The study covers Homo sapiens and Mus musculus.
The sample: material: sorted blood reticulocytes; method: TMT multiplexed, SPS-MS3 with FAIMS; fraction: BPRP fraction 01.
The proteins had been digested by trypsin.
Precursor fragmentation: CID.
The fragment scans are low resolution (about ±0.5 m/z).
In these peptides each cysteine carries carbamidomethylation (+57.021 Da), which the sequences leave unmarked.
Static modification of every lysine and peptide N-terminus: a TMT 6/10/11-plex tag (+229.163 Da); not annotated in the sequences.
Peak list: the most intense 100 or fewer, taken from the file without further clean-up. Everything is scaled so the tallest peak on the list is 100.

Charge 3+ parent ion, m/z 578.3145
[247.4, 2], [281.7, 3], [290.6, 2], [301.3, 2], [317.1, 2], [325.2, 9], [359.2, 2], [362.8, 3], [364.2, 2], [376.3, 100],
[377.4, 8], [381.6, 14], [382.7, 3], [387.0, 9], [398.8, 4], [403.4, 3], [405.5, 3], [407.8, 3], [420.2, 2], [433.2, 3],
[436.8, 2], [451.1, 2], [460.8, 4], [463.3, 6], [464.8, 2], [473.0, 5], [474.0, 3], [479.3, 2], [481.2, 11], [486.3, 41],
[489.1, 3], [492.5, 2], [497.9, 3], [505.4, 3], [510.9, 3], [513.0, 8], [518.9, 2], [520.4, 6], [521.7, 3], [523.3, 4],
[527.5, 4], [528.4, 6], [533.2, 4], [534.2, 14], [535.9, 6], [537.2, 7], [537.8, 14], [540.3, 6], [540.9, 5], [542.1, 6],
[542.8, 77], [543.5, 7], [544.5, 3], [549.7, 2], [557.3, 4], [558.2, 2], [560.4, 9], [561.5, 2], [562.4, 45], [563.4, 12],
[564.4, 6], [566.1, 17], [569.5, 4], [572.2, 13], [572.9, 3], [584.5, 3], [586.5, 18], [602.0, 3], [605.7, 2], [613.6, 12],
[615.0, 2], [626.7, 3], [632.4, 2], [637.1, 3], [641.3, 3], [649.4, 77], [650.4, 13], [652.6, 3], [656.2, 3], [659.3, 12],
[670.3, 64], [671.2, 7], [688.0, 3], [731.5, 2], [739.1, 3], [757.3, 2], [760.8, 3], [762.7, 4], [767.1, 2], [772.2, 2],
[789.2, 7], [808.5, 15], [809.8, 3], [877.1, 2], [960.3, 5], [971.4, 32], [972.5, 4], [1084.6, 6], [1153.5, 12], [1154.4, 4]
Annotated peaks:
y3 2+: 325.2
y1: 376.3
y1 iso1: 377.4
y4 2+: 381.6
y5 2+: 463.3
b7 2+: 486.3
b8 2+: 542.8
y2: 562.4
y2 iso1: 563.4
b9 2+: 586.5
y3: 649.4
y3 iso1: 650.4
y9 2+: 659.3
b10-H2O 2+: 670.3
b6: 808.5
b7: 971.4
b7 iso1: 972.5
b8: 1084.6
Peptide: EGSSFAYISWK
Assignment confidence: secure, 99%
PTMs: only the fixed ones; Chemical formula: C76[13C]8H123N15[15N]2O22; Precursor error: -1.2 ppm; Cleavages seen: 6 of 10; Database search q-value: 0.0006; Precursor neutral mass: 1731.922 Da; Stretches of unproven order: E1-G2, S3-A6